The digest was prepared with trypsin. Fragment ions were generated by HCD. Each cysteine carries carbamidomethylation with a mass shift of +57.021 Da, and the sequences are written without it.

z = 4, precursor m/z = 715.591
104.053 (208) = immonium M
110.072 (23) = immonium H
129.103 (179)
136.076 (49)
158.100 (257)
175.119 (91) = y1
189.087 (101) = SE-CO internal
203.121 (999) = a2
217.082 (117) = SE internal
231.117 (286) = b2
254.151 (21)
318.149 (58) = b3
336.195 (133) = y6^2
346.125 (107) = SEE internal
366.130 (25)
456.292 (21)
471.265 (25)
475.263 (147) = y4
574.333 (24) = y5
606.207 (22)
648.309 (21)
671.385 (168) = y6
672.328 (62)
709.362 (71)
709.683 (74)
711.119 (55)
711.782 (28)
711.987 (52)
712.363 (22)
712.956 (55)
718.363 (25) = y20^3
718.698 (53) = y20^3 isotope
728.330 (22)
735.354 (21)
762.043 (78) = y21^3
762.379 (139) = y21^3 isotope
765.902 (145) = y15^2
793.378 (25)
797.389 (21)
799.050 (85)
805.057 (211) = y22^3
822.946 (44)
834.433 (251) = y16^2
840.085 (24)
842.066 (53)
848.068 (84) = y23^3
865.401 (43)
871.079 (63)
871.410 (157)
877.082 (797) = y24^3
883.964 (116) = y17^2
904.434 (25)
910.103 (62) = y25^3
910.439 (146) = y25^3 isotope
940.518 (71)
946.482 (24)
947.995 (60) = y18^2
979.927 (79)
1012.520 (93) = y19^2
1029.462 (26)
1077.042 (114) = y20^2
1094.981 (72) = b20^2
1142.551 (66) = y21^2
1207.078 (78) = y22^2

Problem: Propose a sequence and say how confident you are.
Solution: MVSEEMEEQVHSIRGSSSANPVNSVR
Estimated probability: 99%
Lower-ranked matches: nothing close

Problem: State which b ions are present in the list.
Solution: b2, b3 and b20.

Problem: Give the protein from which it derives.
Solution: Kinesin-like protein KIF2C (KIF2C, Q99661), residues 164 to 189.

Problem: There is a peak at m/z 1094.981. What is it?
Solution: m/z 1094.981 is assigned as b20^2, that is, the first 20 residues (MVSEEMEEQVHSIRGSSSAN), charge 2+.